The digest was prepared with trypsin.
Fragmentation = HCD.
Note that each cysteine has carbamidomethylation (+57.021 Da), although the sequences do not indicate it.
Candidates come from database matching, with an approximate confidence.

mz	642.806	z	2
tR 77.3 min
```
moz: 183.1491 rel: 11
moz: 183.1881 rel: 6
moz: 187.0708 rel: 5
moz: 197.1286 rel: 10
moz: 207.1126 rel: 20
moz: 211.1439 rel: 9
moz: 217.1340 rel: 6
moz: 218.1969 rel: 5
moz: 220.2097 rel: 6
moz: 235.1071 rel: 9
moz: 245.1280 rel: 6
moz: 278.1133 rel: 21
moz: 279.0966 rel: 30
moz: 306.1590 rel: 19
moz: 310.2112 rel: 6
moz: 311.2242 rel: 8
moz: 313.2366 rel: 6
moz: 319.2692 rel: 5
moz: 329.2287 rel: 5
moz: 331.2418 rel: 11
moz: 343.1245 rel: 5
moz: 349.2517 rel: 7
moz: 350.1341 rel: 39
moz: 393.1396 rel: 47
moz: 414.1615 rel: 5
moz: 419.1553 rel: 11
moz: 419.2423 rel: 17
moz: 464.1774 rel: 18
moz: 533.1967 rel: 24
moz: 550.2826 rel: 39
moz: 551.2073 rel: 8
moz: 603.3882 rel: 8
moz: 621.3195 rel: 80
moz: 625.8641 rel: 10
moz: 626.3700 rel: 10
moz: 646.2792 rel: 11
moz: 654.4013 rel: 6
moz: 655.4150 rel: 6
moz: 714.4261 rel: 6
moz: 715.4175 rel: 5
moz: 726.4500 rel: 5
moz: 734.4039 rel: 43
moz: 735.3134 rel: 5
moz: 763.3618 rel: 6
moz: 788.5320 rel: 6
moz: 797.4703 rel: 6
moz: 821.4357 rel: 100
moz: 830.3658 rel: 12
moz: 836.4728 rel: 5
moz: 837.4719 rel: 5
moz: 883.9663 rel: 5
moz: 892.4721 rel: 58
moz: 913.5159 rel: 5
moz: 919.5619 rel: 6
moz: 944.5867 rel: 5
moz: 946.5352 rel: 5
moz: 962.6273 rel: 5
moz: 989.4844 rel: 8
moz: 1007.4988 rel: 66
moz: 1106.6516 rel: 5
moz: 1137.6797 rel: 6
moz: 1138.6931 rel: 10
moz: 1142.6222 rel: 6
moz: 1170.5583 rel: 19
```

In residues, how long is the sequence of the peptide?
11 residues long.

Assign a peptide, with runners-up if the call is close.
(carb)-AYDASLAMLMR
Estimated confidence: almost certain, 99%
Runners-up: none

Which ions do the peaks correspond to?
ion	m/z
y2	306.16
y3	419.24
y4	550.28
y5	621.32
y6	734.40
y7	821.44
y8	892.47
y9	1007.50
y10	1170.56
b2	278.11
b3	393.14
b4	464.18
b5	551.21
y9-H2O	989.48
b5-H2O	533.20
b6-H2O	646.28
int(DA)	187.07
int(YD)	279.10
int(YDA)	350.13

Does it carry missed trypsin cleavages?
No.

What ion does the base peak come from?
The peak at m/z 821.4357 is y7: the last 7 residues (SLAMLMR), charge 1+.

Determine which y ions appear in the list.
y2, y3, y4, y5, y6, y7, y8, y9 and y10.